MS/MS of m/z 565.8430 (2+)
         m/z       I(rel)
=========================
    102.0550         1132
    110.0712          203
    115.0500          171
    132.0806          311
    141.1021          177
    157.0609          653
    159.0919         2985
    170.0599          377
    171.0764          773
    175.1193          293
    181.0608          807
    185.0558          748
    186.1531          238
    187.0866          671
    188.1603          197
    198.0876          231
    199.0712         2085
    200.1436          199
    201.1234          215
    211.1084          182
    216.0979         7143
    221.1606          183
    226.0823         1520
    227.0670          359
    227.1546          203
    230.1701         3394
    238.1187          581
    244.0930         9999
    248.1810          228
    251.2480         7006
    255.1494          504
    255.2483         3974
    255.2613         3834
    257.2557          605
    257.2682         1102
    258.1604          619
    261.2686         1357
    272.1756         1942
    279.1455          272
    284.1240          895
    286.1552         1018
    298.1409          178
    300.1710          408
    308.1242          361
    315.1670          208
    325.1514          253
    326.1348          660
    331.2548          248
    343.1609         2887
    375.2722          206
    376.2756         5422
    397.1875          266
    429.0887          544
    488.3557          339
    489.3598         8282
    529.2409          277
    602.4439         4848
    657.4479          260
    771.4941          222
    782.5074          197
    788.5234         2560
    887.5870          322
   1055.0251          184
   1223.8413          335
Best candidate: NEVWILK[TMT6plex]
P(correct): 98%
Other possibilities: nothing close
Modifications: a TMT 6/10/11-plex tag on K7
Chemical formula: C51[13C]4H88N11[15N]O13
Calculated monoisotopic mass: 1129.6698 Da
Precursor mass error: +1.4 ppm
Backbone bonds with an ion: 5 of 6
Precursor neutral mass: 1129.671 Da
Residues whose order the peaks leave open: N1-E2
Identified fragments: 102.06 (imm E), 159.09 (imm W), 216.10 (a2), 226.08 (b2-H2O), 227.07 (b2-NH3), 230.17 (whole tag), 244.09 (b2), 258.16 (int. VW-CO), 272.18 (int. WI-CO), 286.16 (int. VW), 300.17 (int. WI), 315.17 (a3), 325.15 (b3-H2O), 326.13 (b3-NH3), 343.16 (b3), 376.28 (y1), 489.36 (y2), 529.24 (b4), 602.44 (y3), 771.49 (y4-NH3), 788.52 (y4), 887.59 (y5)

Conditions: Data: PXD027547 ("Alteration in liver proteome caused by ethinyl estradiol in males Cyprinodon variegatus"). Organism of origin: Cyprinodon variegatus. Sample details: run type: fraction series; material: liver; sex: male; TMT mix: 5 ethinyl estradiol 100 ng/L pools and 5 solvent control (DMSO) pools; time: 7 days exposure. The enzyme used for digestion was trypsin. The mass spectrometer used for acquisition was LTQ Orbitrap Elite.